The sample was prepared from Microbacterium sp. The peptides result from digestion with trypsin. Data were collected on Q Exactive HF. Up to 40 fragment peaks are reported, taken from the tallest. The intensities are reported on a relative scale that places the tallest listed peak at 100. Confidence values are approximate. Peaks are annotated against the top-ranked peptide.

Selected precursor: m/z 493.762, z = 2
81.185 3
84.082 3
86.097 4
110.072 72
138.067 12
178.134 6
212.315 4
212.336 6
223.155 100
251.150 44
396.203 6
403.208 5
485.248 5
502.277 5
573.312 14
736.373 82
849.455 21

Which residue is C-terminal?
R, arginine.

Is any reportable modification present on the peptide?
The answer is no.

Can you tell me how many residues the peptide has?
Length: 9 residues.

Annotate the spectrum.
| m/z | ion |
|---|---|
| 223.155 | a(2) |
| 736.373 | y(7) |
| 110.072 | immonium H |
| 251.150 | b(2) |
| 849.455 | y(8) |
| 573.312 | y(6) |
| 396.203 | b(3)-H2O |
| 485.248 | b(4) |
| 502.277 | y(5) |
| 403.208 | y(4) |
| 86.097 | immonium L/I |

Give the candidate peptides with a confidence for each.
HIYAVGGNR, very strong

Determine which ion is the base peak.
The peak at m/z 223.155 is the ion a(2), which here means the first 2 residues (HI), charge 1+, minus CO.

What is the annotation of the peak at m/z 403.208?
m/z 403.208: y(4), the last 4 residues (GGNR), charge 1+.